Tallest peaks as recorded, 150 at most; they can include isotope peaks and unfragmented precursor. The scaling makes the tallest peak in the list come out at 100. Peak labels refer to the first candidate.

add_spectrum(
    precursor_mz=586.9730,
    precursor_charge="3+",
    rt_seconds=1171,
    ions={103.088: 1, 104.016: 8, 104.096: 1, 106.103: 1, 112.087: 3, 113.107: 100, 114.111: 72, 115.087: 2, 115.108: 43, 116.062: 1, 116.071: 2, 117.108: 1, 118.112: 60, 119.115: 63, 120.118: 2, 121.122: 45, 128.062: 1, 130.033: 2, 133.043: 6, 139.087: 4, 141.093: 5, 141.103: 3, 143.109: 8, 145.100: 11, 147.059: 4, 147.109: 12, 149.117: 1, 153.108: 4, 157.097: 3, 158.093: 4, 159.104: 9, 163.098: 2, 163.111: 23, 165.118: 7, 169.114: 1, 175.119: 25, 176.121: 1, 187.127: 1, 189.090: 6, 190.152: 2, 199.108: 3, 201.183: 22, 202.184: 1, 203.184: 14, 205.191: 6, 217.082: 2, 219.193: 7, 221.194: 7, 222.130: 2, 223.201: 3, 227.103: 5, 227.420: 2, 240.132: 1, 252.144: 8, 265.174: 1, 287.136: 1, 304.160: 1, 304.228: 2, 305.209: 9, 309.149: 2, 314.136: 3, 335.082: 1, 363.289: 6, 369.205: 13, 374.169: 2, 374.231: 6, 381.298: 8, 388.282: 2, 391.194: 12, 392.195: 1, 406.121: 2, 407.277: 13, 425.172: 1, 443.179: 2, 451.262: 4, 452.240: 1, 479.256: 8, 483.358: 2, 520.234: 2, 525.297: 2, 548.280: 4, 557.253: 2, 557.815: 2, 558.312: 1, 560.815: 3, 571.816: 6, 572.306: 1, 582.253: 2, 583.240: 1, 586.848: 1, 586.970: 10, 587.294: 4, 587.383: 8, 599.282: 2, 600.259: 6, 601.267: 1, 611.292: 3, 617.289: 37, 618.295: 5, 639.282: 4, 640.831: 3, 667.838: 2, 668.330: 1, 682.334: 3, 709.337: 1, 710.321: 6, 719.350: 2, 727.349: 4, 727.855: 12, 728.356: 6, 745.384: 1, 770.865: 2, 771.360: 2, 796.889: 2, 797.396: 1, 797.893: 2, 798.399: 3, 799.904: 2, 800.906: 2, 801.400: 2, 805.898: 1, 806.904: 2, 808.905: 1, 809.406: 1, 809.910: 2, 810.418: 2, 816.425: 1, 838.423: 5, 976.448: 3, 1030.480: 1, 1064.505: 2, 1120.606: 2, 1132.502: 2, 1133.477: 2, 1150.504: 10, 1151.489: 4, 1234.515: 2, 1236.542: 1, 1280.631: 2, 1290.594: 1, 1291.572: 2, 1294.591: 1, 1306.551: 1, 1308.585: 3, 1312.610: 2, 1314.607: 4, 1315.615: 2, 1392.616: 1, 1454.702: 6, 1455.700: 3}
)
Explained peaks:
* 175.12 = y1 +R
* 304.16 = y2 +E
* 391.19 = y3 +S
* 520.23 = y4 +E
* 617.29 = y5 +P
* 309.15 = y5^2
* 525.30 = y6^2 +K(itraq8)
* 1120.61 = y7 +A
* 560.82 = y7^2
* 1280.63 = y8 +C(cam)
* 640.83 = y8^2
* 479.26 = b1 +(itraq8)-C(pam)
* 639.28 = b2 +C(cam)
* 710.32 = b3 +A
* 571.82 = b4^2 +K(itraq8)
* 158.09 = y1-NH3
* 287.14 = y2-NH3
* 374.17 = y3-NH3
* 599.28 = y5-H2O
* 600.26 = y5-NH3
* 451.26 = a1
* 611.29 = a2
* 682.33 = a3
* 586.97 = parent^3
* 314.14 = int(PES)
* 443.18 = int(PESE)
* 112.09 = R-NH3 immonium
* 133.04 = C(cam) immonium
* 305.21 = cleaved tag
* 113.11 = reporter ion
* 114.11 = reporter ion
* 115.11 = reporter ion
* 117.11 = reporter ion
* 118.11 = reporter ion
* 119.12 = reporter ion
* 120.12 = reporter ion
* 121.12 = reporter ion
* 176.12 = y1 M+1
* 392.20 = y3 M+1
* 601.27 = y5-NH3 M+1
* 618.30 = y5 M+1
Shortlist:
- (itraq8)-C(pam)C(cam)AK(itraq8)PESER, probability 90%
Chemical formula: C58[13C]14H123N21[15N]2O23S2
Calculated monoisotopic mass: 1757.9014 Da
Precursor error: -2.4 ppm
Share of listed intensity explained: 58%
Residues whose order the peaks leave open: none

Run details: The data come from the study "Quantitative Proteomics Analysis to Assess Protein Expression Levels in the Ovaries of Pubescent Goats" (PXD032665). Species of origin: Capra hircus. The sample: strain: Anhui white goat; material: ovary; itraq mix: prepubertal and pubertal ovaries. The protease used was trypsin. Note that the instrument was Q Exactive HF.